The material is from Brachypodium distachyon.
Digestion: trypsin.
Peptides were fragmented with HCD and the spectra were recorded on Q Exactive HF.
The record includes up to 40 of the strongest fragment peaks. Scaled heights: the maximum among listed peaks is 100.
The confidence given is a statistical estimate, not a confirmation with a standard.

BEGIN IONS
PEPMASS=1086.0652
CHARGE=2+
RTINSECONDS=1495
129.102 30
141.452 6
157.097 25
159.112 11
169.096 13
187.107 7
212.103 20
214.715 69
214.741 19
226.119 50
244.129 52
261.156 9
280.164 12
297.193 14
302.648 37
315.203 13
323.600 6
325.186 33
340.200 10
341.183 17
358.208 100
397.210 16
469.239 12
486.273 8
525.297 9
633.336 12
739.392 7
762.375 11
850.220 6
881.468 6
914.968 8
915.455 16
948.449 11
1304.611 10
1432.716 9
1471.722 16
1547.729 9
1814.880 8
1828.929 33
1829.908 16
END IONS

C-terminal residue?
It is lysine (K).

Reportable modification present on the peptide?
No, there is none to report.

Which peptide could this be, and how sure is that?
GVSVPALDKDQLWEFQPNK (99%)

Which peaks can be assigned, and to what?
a2 = 129.102 | b2 = 157.097 | internal-VS-CO = 159.112 | internal-PA = 169.096 | internal-VS = 187.107 | internal-PN = 212.103 | b3-H2O = 226.119 | b3 = 244.129 | y2 = 261.156 | b4-H2O = 325.186 | y3-H2O = 340.200 | y3-NH3 = 341.183 | y3 = 358.208 | internal-PALD = 397.210 | y4-NH3 = 469.239 | y4 = 486.273 | y5 = 633.336 | b8 = 739.392 | y6 = 762.375 | y15++ = 914.968 | y7 = 948.449 | y10 = 1304.611 | y11 = 1432.716 | y12 = 1547.729 | y15 = 1828.929